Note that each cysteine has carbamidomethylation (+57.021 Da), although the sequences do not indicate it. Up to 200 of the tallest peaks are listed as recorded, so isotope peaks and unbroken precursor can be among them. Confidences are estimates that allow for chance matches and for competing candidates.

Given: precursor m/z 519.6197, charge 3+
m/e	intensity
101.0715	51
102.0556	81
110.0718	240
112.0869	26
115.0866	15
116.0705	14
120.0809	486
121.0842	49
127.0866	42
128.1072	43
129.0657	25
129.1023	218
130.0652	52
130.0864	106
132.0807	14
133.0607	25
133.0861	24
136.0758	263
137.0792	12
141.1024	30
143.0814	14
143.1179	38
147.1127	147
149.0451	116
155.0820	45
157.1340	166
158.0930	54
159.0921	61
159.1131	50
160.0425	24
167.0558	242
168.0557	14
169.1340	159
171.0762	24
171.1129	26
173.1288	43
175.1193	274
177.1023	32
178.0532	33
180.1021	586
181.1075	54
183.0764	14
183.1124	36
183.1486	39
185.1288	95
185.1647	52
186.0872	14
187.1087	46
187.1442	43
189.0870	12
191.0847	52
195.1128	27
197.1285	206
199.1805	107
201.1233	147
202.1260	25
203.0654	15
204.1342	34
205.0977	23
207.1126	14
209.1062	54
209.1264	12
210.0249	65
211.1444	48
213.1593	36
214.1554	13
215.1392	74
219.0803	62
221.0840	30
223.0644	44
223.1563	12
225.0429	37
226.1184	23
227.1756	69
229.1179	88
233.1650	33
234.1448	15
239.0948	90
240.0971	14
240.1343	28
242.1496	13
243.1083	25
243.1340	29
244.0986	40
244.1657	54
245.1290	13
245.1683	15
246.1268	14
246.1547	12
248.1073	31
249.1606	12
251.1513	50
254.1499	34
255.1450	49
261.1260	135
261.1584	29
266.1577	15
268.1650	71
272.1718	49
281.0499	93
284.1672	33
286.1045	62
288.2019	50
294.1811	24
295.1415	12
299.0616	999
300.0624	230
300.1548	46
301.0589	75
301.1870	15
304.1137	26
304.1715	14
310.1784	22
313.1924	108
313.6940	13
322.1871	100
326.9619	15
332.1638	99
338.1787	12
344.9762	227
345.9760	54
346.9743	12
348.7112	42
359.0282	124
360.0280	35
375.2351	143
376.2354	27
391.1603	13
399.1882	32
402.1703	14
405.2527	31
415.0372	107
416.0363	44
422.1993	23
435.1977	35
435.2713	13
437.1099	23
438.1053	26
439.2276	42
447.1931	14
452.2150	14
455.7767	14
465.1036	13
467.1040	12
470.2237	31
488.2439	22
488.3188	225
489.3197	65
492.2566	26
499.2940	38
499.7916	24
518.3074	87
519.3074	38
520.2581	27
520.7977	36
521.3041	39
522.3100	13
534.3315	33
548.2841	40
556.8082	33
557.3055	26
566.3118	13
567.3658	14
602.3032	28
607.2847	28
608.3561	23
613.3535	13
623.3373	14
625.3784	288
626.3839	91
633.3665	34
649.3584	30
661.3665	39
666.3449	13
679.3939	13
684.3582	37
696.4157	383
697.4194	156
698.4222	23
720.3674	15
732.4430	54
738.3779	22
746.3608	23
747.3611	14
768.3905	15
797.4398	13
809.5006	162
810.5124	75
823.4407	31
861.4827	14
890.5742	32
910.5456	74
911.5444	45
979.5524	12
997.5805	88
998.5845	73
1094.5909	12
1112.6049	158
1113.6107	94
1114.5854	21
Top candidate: LM(+15.99)ALDSTIAHLSLR, probability 99%
Elemental formula: C67H117N19O21S; Theoretical neutral mass: 1555.8392 Da; Intensity explained: 31%; Backbone bonds with an ion: 12 of 13; Residues the ladder does not order: L1-M2
Matched peaks: [(696.4157, "y6"), (625.3784, "y5"), (175.1193, "y1"), (110.0718, "imm. H"), (488.3188, "y4"), (197.1285, "b2-CH4SO"), (809.5006, "y7"), (1112.6049, "y10"), (697.4194, "y6 isotope"), (375.2351, "y3"), (261.1260, "b2"), (313.1924, "y5 2+"), (322.1871, "internal-IAH"), (332.1638, "b3"), (1113.6107, "y10 isotope"), (626.3839, "y5 isotope"), (997.5805, "y9"), (910.5456, "y8"), (998.5845, "y9 isotope"), (268.1650, "b3-CH4SO"), (489.3197, "y4 isotope"), (286.1045, "internal-DST-H2O"), (158.0930, "y1-NH3"), (288.2019, "y2"), (300.1548, "internal-ALD"), (911.5444, "y8 isotope"), (348.7112, "y6 2+"), (499.2940, "y9 2+"), (684.3582, "b7-CH4SO"), (556.8082, "y10 2+"), (405.2527, "y7 2+"), (376.2354, "y3 isotope"), (304.1137, "internal-DST"), (112.0869, "imm. R-NH3"), (557.3055, "y10 2+ isotope"), (499.7916, "y9 2+ isotope"), (698.4222, "y6 2nd isotope"), (608.3561, "y5-NH3"), (455.7767, "y8 2+"), (304.1715, "a3"), (447.1931, "internal-M(+15.99)ALD"), (435.2713, "internal-IAHL"), (613.3535, "y11 2+"), (313.6940, "y5 2+ isotope"), (679.3939, "y6-NH3"), (797.4398, "b8-CH4SO"), (1094.5909, "y10-H2O")]

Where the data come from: The sample originates from Homo sapiens. Conditions of this sample: material: ejaculated spermatozoa. The proteins had been digested by trypsin. The experiment used HCD for fragmentation.